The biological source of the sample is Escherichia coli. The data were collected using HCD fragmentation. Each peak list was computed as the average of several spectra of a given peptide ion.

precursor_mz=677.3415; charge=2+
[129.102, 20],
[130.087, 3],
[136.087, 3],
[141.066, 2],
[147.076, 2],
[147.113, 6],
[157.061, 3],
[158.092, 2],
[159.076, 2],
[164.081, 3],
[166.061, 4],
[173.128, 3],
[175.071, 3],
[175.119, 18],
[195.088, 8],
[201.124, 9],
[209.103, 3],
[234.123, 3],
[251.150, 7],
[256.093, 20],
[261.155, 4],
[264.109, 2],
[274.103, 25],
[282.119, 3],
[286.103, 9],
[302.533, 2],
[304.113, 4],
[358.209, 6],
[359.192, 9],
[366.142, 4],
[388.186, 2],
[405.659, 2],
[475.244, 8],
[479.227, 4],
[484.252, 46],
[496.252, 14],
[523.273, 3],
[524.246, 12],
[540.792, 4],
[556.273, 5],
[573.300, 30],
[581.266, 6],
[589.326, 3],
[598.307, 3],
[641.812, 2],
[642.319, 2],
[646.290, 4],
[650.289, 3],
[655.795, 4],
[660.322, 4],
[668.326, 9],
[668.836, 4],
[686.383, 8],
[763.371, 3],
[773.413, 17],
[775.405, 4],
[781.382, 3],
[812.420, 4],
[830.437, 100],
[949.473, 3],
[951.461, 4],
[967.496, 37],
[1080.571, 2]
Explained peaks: 830.437 y8 | 484.252 y9 2+ | 967.496 y9 | 573.300 y5 | 274.103 b3 | 256.093 b3-H2O | 175.119 y1 | 773.413 y7 | 496.252 a5 | 524.246 b5 | 201.124 internal-SL | 195.088 internal-HG | 475.244 b10 2+ | 686.383 y6 | 251.150 internal-IH | 581.266 b6 | 556.273 y5-NH3 | 812.420 y8-H2O | 540.792 y10 2+ | 763.371 b8-H2O | 781.382 b8 | 173.128 internal-SL-CO | 650.289 b7-H2O | 598.307 y11 2+ | 949.473 b10 | 282.119 internal-HGS | 1080.571 y10 | 158.092 y1-NH3 | 388.186 y3-NH3 | 141.066 b2-H2O | 159.076 b2 | 264.109 internal-HGS-H2O
Peptide call: ASDIHGSLPATER
How sure: very high
Modified residues: none | Molecular formula: C56H92N18O21 | Organism: Escherichia coli | Order taken from the database: A1-S2, P9-A10, T11-E12